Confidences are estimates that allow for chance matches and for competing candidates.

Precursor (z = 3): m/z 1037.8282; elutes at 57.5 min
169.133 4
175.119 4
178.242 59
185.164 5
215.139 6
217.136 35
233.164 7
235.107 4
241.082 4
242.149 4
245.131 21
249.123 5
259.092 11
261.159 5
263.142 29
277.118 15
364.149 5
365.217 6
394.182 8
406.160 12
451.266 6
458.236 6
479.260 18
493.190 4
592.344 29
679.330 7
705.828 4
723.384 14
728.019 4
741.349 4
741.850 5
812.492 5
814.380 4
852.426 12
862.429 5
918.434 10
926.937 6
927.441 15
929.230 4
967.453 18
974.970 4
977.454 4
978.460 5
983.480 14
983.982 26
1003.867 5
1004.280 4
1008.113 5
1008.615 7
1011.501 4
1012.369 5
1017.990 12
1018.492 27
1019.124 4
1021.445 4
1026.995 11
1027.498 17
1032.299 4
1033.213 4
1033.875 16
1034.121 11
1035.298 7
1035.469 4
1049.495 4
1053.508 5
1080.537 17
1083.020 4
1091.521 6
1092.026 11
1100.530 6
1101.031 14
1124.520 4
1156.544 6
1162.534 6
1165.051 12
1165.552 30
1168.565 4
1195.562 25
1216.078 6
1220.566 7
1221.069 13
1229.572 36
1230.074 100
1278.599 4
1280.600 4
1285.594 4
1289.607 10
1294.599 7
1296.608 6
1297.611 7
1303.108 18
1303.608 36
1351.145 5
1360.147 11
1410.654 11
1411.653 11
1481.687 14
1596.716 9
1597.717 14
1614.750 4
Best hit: VIEHIMEDLDTNADKQLSFEEFIMLM (firm)
PTMs: none; Monoisotopic mass: 3110.4650 Da; Error: -0.7 ppm; Intensity explained: 66%; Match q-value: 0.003; Protein: Protein S100-A9 (S100A9, P06702); Species: Homo sapiens; Specificity: one end was not made by the enzyme; Order taken from the database: V1-H4, K15-Q16, L25-M26
Identified fragments:
a2: 185.164
y2-H2O: 245.131
y2: 263.142
internal-SFE: 364.149
y3: 394.182
internal-FEE: 406.160
a4: 451.266
b4: 479.260
internal-SFEE: 493.190
b5: 592.344
b12++: 705.828
b6: 723.384
b13++: 741.349
b13++ iso1: 741.850
b7: 852.426
b16-NH3++: 918.434
b16++: 926.937
b8: 967.453
b17-NH3++: 974.970
b17++: 983.480
b17++ iso1: 983.982
b18-H2O++: 1017.990
b18-NH3++: 1018.492
b18++: 1026.995
b18++ iso1: 1027.498
b9: 1080.537
b19-H2O++: 1091.521
b19-NH3++: 1092.026
b19++: 1100.530
b19++ iso1: 1101.031
b20-NH3++: 1156.544
b20++: 1165.051
b20++ iso1: 1165.552
b10: 1195.562
b21-H2O++: 1220.566
b21-NH3++: 1221.069
b21++: 1229.572
b21++ iso1: 1230.074
b11-H2O: 1278.599
b22-NH3++: 1294.599
b11: 1296.608
b11 iso1: 1297.611
b22++: 1303.108
b22++ iso1: 1303.608
b23-NH3++: 1351.145
b12: 1410.654
b12 iso1: 1411.653
b13: 1481.687
b14: 1596.716
b14 iso1: 1597.717

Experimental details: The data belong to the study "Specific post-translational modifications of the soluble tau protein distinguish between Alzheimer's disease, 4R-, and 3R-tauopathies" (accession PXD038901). The sample was obtained from Homo sapiens. Recorded for this sample: material: post mortem brain cortex. The protein sample was treated with trypsin for digestion. Mass spectrometer: Orbitrap Fusion Lumos. Fragmentation method: HCD.